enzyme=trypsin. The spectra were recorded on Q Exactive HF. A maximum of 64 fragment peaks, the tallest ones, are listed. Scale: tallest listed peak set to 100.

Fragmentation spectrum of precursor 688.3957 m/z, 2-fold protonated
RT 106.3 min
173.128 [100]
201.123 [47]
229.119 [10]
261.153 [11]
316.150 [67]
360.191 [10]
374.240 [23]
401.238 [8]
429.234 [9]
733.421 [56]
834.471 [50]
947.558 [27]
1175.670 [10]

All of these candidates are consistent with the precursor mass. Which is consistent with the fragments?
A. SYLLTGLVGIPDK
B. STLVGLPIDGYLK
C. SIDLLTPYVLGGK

Final answer: C, SIDLLTPYVLGGK. Matched b and y ion counts: 0 for A, 1 for B and 9 for C.

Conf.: high, 99%
Ions assigned: 173.13 = a2+, 201.12 = b2+, 229.12 = internal-ID, 261.15 = y3+, 316.15 = b3+, 360.19 = internal-PYV, 374.24 = y4+, 401.24 = a4+, 429.23 = b4+, 733.42 = y7+, 834.47 = y8+, 947.56 = y9+, 1175.67 = y11+